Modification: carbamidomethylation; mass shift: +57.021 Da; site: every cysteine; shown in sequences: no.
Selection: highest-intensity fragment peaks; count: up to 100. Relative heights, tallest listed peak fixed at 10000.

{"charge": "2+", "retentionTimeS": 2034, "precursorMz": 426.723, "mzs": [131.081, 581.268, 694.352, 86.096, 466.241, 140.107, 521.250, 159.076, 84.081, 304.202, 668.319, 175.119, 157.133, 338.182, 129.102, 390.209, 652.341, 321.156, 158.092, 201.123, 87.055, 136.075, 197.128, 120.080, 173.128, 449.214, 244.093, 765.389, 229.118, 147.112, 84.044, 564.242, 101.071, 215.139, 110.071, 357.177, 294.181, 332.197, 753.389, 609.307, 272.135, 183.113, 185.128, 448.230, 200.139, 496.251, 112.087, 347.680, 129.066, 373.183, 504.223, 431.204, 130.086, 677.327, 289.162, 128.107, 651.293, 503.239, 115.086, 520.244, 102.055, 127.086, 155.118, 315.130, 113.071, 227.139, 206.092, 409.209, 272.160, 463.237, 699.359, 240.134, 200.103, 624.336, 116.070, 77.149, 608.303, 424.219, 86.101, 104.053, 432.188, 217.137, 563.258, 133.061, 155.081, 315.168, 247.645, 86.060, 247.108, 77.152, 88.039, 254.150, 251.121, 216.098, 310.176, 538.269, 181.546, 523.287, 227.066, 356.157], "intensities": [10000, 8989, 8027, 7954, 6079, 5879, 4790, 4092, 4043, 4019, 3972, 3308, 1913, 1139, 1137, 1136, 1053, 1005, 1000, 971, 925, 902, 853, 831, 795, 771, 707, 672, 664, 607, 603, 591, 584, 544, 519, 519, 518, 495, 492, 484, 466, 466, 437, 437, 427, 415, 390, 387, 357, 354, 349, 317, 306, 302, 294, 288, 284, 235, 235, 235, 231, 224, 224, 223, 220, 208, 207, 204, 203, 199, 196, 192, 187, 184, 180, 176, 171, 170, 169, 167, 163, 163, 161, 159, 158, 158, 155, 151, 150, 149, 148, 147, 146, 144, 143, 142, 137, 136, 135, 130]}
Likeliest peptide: ALMAQYR
Est. probability: 80%
Alternatives: n/a
Neutral mass: 851.431 Da
Matched peaks: 175.119: y(1) | 338.182: y(2) | 466.241: y(3) | 668.319: y(5) | 185.128: b(2) | 158.092: y(1)-NH3 | 321.156: y(2)-NH3 | 448.230: y(3)-H2O | 449.214: y(3)-NH3 | 651.293: y(5)-NH3 | 157.133: a(2) | 84.044: imm(Q-NH3) | 86.096: imm(L/I) | 101.071: imm(Q) | 104.053: imm(M) | 112.087: imm(R-NH3) | 136.075: imm(Y)
Another precursor seems to contribute: SALDQYR (2+, m/z 426.71): 159.076: b(2) | 272.160: b(3) | 581.268: y(4) | 694.352: y(5) | 765.389: y(6)

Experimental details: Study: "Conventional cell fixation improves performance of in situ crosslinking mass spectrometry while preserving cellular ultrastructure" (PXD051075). The study covers Escherichia coli and Homo sapiens. Sample conditions: strain: A549; material: cells; treatment: 4% formaldehyde fixation; dose: 1 mM labeling reagent; time: 30 min labeling; medium: Ham's F-12K with 10% FBS. Digestion protease: trypsin. Precursors were fragmented using HCD; instrument: Orbitrap Eclipse.